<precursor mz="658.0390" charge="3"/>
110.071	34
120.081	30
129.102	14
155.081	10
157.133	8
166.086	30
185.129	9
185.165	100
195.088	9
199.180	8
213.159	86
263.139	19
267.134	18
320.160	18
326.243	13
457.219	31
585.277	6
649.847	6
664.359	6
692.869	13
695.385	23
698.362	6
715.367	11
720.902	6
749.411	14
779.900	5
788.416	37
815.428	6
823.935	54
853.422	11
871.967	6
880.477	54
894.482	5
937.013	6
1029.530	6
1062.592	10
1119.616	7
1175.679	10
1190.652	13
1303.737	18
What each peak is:
* 166.09 = y1 +F
* 263.14 = y2 +P
* 320.16 = y3 +G
* 457.22 = y4 +H
* 585.28 = y5 +Q
* 698.36 = y6 +I
* 894.48 = y8 +PV
* 695.39 = y12^2+
* 788.42 = y14^2+ +GE
* 823.94 = y15^2+ +A
* 880.48 = y16^2+ +I
* 937.01 = y17^2+ +L
* 213.16 = b2 +VL
* 326.24 = b3 +I
* 1175.68 = b11
* 779.90 = y14-NH3^2+
* 815.43 = y15-NH3^2+
* 871.97 = y16-NH3^2+
* 185.17 = a2
* 155.08 = internal GP
* 157.13 = internal IA-CO
* 185.13 = internal IA
* 195.09 = internal HG
* 110.07 = Imm-H
* 120.08 = Imm-F
Ranking:
* VLIAGEPLREPVIQHGPF | 99%
Modified residues: none; Monoisotopic mass: 1971.0942 Da; Explained intensity: 79%; Bonds covered: 13 of 17; Protein match: Pirin (PIR, O00625); Residues: 239-256; Order taken from the database: G5-E6, P7-E10

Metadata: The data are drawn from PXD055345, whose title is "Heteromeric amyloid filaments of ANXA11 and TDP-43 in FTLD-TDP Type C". Sample organism: Homo sapiens. Recorded for this sample: material: prefrontal cortex, sarkosyl-insoluble filament extract; clinical group: FTLD-TDP type C; extract: sarkosyl-insoluble, chymotrypsin digest; fraction: 1. The protease here was chymotrypsin. The instrument was Q Exactive Plus, and the fragmentation method was HCD.